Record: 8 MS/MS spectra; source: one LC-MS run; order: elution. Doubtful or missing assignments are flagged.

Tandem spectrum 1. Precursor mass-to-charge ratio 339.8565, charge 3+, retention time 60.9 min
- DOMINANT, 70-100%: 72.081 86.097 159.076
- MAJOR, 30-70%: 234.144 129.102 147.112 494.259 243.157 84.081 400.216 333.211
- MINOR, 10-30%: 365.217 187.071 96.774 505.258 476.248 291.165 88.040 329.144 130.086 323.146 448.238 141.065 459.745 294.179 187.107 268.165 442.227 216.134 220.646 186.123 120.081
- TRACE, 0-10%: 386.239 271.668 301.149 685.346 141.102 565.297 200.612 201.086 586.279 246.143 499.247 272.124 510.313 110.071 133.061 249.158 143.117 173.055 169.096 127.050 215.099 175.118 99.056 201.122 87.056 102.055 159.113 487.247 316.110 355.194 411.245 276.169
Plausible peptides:
#1 VK[Carbamidomethyl]DLGDVSK, possible
#2 [Carbamidomethyl]-VKDLGDVSK, unlikely
#3 VKD[Carbamidomethyl]LGDVSK, unlikely
Positional isomers that this scan does not fully resolve.
Measured neutral mass: 1016.548 Da
Annotation for the leading candidate: 72.081: imm(V) | 84.081: imm(K-NH3) | 86.097: imm(L/I) | 88.040: imm(D) | 129.102: y1-H2O | 130.086: y1-NH3 | 147.112: y1 | 159.113: int(VS-CO) | 169.096: int(VS-H2O) | 173.055: int(GD) | 187.107: int(VS) | 200.612: b3++ | 215.099: int(DV) | 216.134: y2-H2O | 234.144: y2 | 268.165: b2-NH3 | 272.124: int(GDV) | 301.149: int(K[Carbamidomethyl]D) | 333.211: y3 | 400.216: b3 | 448.238: y4 | 459.745: y8++ | 487.247: y5-H2O | 505.258: y5 | 685.346: b6

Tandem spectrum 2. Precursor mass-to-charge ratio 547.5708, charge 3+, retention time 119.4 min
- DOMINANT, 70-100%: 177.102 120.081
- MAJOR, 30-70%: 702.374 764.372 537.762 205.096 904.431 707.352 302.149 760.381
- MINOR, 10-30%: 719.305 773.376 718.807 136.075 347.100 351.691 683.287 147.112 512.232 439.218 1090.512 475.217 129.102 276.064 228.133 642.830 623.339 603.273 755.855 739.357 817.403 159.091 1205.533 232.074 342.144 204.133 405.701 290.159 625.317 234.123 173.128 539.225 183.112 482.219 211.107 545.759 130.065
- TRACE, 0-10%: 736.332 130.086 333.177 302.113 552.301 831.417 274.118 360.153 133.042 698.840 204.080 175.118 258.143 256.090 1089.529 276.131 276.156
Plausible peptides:
#1 GFAC[Carbamidomethyl]DWSDPSK[Carbamidomethyl]GEK, likely
Measured neutral mass: 1639.691 Da
Annotation: 120.081: imm(F) | 129.102: y1-H2O | 130.086: y1-NH3 | 133.042: imm(C(cam)) | 147.112: y1 | 159.091: imm(W) | 177.102: a2 | 204.080: int(AC[Carbamidomethyl]-CO) | 205.096: b2 | 232.074: int(AC[Carbamidomethyl]) | 258.143: y2-H2O | 274.118: int(WS) | 276.064: int(C[Carbamidomethyl]D) | 276.131: b3 | 276.156: y2 | 302.113: int(DW) | 333.177: y3 | 347.100: int(AC[Carbamidomethyl]D) | 351.691: y6++ | 545.759: y9++ | 603.273: y10++ | 702.374: y6 | 718.807: y12++ | 719.305: y12++ iso1 | 817.403: y7 | 904.431: y8 | 1090.512: y9 | 1205.533: y10

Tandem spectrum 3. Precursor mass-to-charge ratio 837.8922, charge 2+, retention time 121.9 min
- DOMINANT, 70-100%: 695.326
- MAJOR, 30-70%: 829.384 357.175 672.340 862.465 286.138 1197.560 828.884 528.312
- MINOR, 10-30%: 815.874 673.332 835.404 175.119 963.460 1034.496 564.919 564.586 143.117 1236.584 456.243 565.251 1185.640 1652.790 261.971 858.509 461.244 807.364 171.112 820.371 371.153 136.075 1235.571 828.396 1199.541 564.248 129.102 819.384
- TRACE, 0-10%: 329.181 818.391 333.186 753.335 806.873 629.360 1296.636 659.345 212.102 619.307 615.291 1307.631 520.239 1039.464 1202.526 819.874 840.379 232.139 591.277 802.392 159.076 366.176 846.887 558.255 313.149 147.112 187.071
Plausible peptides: unidentified
Measured neutral mass: 1673.770 Da

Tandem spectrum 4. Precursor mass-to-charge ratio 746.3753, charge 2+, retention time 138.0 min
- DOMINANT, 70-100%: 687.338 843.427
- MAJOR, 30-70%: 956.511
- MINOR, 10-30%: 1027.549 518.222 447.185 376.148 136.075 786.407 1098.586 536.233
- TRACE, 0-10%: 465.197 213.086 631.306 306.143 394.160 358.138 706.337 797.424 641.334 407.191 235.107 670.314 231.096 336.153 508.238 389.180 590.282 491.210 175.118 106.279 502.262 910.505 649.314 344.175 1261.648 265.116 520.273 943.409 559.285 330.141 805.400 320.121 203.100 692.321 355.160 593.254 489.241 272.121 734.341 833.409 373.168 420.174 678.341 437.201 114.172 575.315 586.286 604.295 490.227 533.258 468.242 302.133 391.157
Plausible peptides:
#1 ETYAALGVPTGS[Formyl]AAR, likely
Measured neutral mass: 1490.736 Da
Annotation: 136.075: imm(Y) | 175.118: y1 | 203.100: a2 | 213.086: b2-H2O | 231.096: b2 | 235.107: int(YA) | 265.116: int(TY) | 306.143: int(YAA) | 336.153: int(TYA) | 344.175: y7++ | 376.148: b3-H2O | 394.160: b3 | 407.191: int(TYAA) | 437.201: a4 | 447.185: b4-H2O | 465.197: b4 | 489.241: y5 | 508.238: a5 | 518.222: b5-H2O | 536.233: b5 | 590.282: y6 | 631.306: b6-H2O | 649.314: b6 | 670.314: y7-NH3 | 678.341: a7 | 687.338: y7 | 706.337: b7 | 786.407: y8 | 805.400: b8 | 843.427: y9 | 956.511: y10 | 1027.549: y11 | 1098.586: y12 | 1261.648: y13

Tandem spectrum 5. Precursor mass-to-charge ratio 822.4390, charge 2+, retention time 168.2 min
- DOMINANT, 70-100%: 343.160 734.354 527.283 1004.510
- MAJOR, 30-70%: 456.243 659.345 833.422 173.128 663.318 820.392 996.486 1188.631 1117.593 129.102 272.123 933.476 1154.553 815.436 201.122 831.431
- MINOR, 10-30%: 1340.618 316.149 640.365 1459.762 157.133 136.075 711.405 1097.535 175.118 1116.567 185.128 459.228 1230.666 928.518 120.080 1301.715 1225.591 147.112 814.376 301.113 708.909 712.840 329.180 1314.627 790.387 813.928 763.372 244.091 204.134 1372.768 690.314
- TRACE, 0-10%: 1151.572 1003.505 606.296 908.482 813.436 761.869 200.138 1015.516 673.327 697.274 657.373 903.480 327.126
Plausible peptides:
#1 [Carbamidomethyl]-VDALAIAIGTSHGAYK, likely
#2 VD[Carbamidomethyl]ALAIAIGTSHGAYK, unlikely
Positional isomers that this scan does not fully resolve.
Measured neutral mass: 1642.863 Da
Annotation for the leading candidate: 129.102: a1 | 136.075: imm(Y) | 147.112: y1 | 157.133: int(AL-CO) | 185.128: int(AL) | 272.123: b2 | 343.160: b3 | 456.243: b4 | 527.283: b5 | 640.365: b6 | 711.405: b7 | 763.372: y7 | 813.436: p-H2O++ | 813.928: p-NH3++ | 820.392: y8 | 933.476: y9 | 1004.510: y10 | 1117.593: y11 | 1188.631: y12 | 1301.715: y13

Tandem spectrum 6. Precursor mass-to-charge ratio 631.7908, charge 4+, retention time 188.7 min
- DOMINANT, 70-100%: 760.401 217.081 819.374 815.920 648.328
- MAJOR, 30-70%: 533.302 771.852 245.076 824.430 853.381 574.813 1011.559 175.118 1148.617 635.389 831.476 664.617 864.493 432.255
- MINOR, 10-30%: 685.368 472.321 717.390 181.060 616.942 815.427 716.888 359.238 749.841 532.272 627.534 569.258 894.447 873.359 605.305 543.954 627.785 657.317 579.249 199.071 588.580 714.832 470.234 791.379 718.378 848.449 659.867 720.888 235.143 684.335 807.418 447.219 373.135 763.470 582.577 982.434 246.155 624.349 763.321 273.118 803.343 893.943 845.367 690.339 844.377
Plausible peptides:
#1 RPESYWYNDVGTVASIDTSGIR plus a calcium ion in place of two protons (+37.947 Da), site not determined, possible
Measured neutral mass: 2523.134 Da
Annotation: 175.118: y1 | 432.255: y4 | 470.234: b4 | 533.302: y5 | 627.534: p-NH3++++ | 627.785: p-NH3++++ iso1 | 648.328: y6 | 714.832: y14++ | 771.852: y15++ | 791.379: a6 | 819.374: b6 | 844.377: y16-H2O++ | 848.449: y8 | 853.381: y16++ | 873.359: b15-H2O++ | 982.434: b7

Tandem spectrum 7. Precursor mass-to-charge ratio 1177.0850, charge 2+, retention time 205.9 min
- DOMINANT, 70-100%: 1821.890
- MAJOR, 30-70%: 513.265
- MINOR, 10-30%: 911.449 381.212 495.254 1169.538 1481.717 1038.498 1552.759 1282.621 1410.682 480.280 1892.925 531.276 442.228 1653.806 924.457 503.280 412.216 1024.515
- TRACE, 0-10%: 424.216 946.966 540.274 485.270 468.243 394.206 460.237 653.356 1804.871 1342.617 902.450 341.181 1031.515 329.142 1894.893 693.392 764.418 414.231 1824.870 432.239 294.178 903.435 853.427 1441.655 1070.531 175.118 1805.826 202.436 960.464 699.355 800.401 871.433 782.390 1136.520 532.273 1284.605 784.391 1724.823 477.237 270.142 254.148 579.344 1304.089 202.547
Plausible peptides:
#1 TGTSLAPATAAQLMNC[Carbamidomethyl]ANVVSFK with an M+1 precursor, confident
Mods: carbamidomethylation on C16; Monoisotopic mass: 2351.1614 Da; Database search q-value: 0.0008; Measured neutral mass: 2352.155 Da (M+1 peak)
Annotation: 270.142: int(PAT) | 294.178: y2 | 329.142: b4-H2O | 341.181: int(APAT) | 381.212: y3 | 412.216: int(PATAA) | 442.228: b5-H2O | 460.237: b5 | 480.280: y4 | 503.280: a6 | 513.265: b6-H2O | 531.276: b6 | 540.274: int(PATAAQ) | 579.344: y5 | 693.392: y6 | 699.355: b8 | 764.418: y7 | 782.390: b9-H2O | 800.401: b9 | 853.427: b10-H2O | 902.450: y17-H2O++ | 911.449: y17++ | 924.457: y8 | 946.966: y18++ | 1038.498: y9 | 1070.531: b12 | 1169.538: y10 | 1282.621: y11 | 1410.682: y12 | 1481.717: y13 | 1552.759: y14 | 1653.806: y15 | 1724.823: y16 | 1804.871: y17-NH3 | 1821.890: y17 | 1892.925: y18

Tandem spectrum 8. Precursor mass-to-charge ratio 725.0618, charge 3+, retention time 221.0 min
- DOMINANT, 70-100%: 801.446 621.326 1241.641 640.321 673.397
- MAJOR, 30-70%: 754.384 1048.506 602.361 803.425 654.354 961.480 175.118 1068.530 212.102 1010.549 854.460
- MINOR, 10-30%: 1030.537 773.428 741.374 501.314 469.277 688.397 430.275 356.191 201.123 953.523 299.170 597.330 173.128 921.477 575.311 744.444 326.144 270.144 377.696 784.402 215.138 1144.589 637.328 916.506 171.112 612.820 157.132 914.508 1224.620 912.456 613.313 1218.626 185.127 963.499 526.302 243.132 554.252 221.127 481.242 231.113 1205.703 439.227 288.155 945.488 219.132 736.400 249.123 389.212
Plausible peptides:
#1 LAKEEGLLVGISC[Carbamidomethyl]GAAATAAIR with an M+2 precursor, probable
Mods: carbamidomethylation on C13; Monoisotopic mass: 2170.1780 Da; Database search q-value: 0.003; Measured neutral mass: 2172.164 Da (M+2 peak)
Annotation: 157.132: a2 | 175.118: y1 | 185.127: b2 | 430.275: y4 | 481.242: y10++ | 597.330: b12-NH3++ | 602.361: y6 | 673.397: y7 | 741.374: b15-NH3++ | 744.444: y8 | 801.446: y9 | 921.477: y19-NH3++ | 961.480: y10 | 1048.506: y11 | 1144.589: y12-NH3 | 1218.626: y13

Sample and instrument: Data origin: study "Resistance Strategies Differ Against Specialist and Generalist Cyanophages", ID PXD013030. Conditions of this sample: organism: Synechococcus; treatment: cyanophage infection. The peptides come from proteins digested with trypsin. Instrument and fragmentation method: Q Exactive, HCD.